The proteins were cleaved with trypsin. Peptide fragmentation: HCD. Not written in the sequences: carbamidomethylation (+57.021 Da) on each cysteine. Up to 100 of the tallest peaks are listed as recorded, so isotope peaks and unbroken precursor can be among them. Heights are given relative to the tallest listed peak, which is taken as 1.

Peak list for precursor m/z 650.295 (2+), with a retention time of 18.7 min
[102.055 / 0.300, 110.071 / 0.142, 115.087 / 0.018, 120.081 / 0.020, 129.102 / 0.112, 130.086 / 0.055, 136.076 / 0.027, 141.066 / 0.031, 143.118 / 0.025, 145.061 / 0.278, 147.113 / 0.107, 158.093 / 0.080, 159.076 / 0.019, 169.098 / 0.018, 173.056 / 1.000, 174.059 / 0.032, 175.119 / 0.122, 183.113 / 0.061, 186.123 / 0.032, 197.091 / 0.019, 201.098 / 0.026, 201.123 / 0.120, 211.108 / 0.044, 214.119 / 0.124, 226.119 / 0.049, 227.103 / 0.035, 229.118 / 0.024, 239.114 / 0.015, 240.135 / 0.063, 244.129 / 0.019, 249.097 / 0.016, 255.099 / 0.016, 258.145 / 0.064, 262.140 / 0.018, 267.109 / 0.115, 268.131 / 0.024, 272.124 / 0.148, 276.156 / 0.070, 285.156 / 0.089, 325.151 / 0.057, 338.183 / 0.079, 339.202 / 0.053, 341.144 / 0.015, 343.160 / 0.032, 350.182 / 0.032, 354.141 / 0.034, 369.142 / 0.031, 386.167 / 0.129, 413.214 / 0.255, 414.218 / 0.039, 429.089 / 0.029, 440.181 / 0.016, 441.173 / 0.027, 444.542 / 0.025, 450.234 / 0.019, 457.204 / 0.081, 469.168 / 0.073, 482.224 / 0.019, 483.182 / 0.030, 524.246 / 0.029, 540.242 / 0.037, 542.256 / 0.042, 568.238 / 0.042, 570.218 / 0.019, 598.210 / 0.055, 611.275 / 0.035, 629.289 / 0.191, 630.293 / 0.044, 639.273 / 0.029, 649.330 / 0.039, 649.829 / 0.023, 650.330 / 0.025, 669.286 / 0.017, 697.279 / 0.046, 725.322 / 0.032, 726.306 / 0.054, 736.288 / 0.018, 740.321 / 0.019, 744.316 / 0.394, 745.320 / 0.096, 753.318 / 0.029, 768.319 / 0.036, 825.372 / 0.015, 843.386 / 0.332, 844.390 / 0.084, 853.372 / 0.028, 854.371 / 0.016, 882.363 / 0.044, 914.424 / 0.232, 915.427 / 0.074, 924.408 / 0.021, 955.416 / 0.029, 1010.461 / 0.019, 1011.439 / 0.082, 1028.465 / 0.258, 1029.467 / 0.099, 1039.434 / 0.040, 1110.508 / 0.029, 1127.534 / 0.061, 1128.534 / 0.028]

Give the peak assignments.
- 147.113: y1 +K
- 276.156: y2 +E
- 413.214: y3 +H
- 542.256: y4 +E
- 629.289: y5 +S
- 744.316: y6 +D
- 843.386: y7 +V
- 914.424: y8 +A
- 1028.465: y9 +N
- 1127.534: y10 +V
- 173.056: b1 +(carb)-E
- 272.124: b2 +V
- 386.167: b3 +N
- 457.204: b4 +A
- 129.102: y1-18
- 130.086: y1-17
- 258.145: y2-18
- 524.246: y4-18
- 611.275: y5-18
- 726.306: y6-18
- 825.372: y7-18
- 1010.461: y9-18
- 1011.439: y9-17
- 1110.508: y10-17
- 369.142: b3-17
- 440.181: b4-17
- 740.321: b7-18
- 568.238: b10-18^2
- 145.061: a1
- 244.129: a2
- 186.123: internal-VN-28
- 214.119: internal-VN
- 239.114: internal-EH-28
- 249.097: internal-EH-18
- 267.109: internal-EH
- 285.156: internal-VNA
- 354.141: internal-SEH
- 469.168: internal-DSEH
- 483.182: internal-SEHE
- 102.055: imm. E
- 110.071: imm. H
- 174.059: b1 13C
- 414.218: y3 13C
- 630.293: y5 13C
- 745.320: y6 13C
- 844.390: y7 13C
- 915.427: y8 13C
- 1029.467: y9 13C
- 1128.534: y10 13C

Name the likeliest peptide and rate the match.
(carb)-EVNAVDSEHEK
Certainty: secure, 99%